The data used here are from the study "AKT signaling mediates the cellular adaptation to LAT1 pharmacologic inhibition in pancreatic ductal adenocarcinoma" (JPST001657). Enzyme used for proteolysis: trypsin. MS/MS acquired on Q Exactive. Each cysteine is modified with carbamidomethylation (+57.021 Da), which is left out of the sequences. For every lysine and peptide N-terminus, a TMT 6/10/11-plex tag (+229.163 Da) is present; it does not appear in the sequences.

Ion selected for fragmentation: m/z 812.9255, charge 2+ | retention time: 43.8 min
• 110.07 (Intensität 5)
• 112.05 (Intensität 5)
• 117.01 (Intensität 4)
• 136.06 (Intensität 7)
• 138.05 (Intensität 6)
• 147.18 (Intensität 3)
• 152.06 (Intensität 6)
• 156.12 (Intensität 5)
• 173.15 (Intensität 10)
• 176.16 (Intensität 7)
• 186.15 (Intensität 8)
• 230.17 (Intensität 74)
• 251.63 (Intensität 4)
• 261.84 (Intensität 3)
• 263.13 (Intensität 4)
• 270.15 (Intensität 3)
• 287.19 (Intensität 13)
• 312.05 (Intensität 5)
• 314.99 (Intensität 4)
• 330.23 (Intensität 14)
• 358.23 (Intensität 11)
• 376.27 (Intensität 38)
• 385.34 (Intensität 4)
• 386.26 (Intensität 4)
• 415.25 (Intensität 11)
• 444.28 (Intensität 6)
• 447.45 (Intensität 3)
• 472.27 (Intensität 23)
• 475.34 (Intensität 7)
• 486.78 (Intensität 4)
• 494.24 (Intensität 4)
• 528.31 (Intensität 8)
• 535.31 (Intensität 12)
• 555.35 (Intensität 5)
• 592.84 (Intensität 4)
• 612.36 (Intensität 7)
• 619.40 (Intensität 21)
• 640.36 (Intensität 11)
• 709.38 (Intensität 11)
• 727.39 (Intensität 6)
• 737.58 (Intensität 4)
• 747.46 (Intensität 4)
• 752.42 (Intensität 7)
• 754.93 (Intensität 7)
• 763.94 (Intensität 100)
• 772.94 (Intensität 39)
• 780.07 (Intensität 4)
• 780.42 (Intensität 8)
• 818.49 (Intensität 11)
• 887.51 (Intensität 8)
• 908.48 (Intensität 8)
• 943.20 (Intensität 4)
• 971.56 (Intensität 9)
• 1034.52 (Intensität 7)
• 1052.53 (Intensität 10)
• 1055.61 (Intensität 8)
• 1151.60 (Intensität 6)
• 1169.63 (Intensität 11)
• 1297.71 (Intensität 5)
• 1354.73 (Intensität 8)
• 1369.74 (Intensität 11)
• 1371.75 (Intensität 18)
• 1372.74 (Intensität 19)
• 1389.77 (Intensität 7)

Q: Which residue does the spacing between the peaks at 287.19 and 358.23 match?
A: The gap equals 71.04 and corresponds to alanine (A), which has a residue mass of 71.04.

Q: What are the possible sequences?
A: GAGGPAS(+79.97)AQGSVK
Conf.: 0.99
Alternative assignments: nothing close

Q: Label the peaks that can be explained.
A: y1+ = 376.27, y2+ = 475.34, y4+ = 619.40, y5+ = 747.46, y6+ = 818.49, b1+ = 287.19, b2+ = 358.23, b3+ = 415.25, b4+ = 472.27, b6+ = 640.36, y7-H3PO4+ = 887.51, y9-H3PO4+ = 1055.61, y9-H3PO4++ = 528.31, b7-H3PO4+ = 709.38, b8-H3PO4+ = 780.42, b9-H3PO4+ = 908.48, b11-H3PO4+ = 1052.53, b12-H3PO4+ = 1151.60, a2+ = 330.23, a4+ = 444.28, a6+ = 612.36, parent-H3PO4++ = 763.94, cleaved tag = 230.17

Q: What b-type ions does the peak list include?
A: b1, b2, b3, b4 and b6.

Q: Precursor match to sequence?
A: The theoretical m/z is 812.9266, which gives an error of -1.4 ppm.

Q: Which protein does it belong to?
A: Mediator of RNA polymerase II transcription subunit 13 (MED13, Q9UHV7), residues 1023 to 1035.

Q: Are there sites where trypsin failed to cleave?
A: It has none.